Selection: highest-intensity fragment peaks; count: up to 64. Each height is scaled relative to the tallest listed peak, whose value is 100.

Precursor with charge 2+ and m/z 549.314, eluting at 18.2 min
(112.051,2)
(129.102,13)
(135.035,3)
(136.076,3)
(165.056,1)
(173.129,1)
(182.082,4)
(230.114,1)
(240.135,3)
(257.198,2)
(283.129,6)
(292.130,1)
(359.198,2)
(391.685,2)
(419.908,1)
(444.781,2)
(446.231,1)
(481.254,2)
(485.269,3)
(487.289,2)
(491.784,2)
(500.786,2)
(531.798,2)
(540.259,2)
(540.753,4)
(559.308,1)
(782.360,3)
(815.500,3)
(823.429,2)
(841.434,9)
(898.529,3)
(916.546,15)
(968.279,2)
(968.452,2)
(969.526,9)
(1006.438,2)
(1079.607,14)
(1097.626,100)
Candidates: {"KKTEKSLTY": "98%"}
Elemental formula: C49H84N12O16 | Monoisotopic mass: 1096.6128 Da | Intensity explained: 70% | Backbone bonds with an ion: 5 of 8 | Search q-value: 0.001
Matched peaks:
- imm Y, 136.076
- y1, 182.082
- b2, 257.198
- y2, 283.129
- y8^2, 485.269
- b4, 487.289
- b7, 815.500
- y7-18, 823.429
- y7, 841.434
- b8-18, 898.529
- b8, 916.546
- y8, 969.526
- p, 1097.626

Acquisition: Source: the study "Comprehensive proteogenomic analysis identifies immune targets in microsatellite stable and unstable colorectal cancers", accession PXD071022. The sample under study is from Homo sapiens. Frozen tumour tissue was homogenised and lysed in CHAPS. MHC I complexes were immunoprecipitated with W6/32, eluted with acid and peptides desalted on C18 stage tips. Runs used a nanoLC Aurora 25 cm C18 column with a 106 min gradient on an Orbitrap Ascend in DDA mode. The sample: material: primary tumor tissue (colon); clinical group: colorectal adenocarcinoma; extract: HLA class I peptides (W6/32 immunoprecipitation). The spectra come from peptides that were not subjected to protease digestion. The instrument was Orbitrap Ascend.